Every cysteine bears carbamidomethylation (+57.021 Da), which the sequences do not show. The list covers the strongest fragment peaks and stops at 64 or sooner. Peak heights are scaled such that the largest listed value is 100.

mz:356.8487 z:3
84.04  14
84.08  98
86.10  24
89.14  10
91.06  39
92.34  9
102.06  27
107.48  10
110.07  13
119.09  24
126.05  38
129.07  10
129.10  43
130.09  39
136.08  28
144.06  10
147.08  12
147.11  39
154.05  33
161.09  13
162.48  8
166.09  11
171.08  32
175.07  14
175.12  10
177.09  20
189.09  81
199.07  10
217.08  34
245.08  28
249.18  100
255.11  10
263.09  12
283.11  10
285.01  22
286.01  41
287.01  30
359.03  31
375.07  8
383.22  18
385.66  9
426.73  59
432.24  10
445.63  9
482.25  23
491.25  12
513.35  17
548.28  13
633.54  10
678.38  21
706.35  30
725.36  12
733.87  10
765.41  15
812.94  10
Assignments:
* 84.08 = immonium K-NH3
* 189.09 = a2
* 426.73 = y7++
* 129.10 = y1-H2O
* 147.11 = y1
* 130.09 = y1-NH3
* 217.08 = b2
* 102.06 = immonium E
* 482.25 = y8-H2O++
* 383.22 = y6++
* 765.41 = y6
* 84.04 = immonium E-H2O
* 491.25 = y8++
* 199.07 = b2-H2O
Match: SESSVRFEK
Chance of being right: 0.99
Other contenders: none
Molecular formula: C45H73N13O17; Theoretical neutral mass: 1067.5247 Da; Precursor mass error: -0.4 ppm; Share of listed intensity explained: 39%; Bonds covered: 4 of 8; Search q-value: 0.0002; Protein's organism: Bacillus atrophaeus; Order not shown by the fragments: S4-E8

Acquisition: Sampled organism(s): Bacillus atrophaeus ATCC 9372. The sample: strain: ATCC 9372; material: spores; extract: SDS-PAGE single band, trypsin digest. The peptides result from digestion with trypsin. Analysis was carried out on Q Exactive HF.